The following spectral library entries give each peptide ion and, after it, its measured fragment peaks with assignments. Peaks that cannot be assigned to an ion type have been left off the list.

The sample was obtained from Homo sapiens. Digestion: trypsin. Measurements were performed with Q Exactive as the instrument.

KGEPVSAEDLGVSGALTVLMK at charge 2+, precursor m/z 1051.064
> [129.10,805] y1-H2O
> [147.11,385] y1
> [278.15,491] y2
> [315.17,974] b3
> [391.24,999] y3
> [490.30,474] y4
> [511.28,396] b5
> [699.35,318] b15 2+
> [707.88,323] y14-H2O 2+
> [832.48,346] y8
> [919.51,409] y9
> [1075.62,313] y11
> [1182.59,795] b12
> [1415.74,463] y14-NH3
Estimated probability: 0.99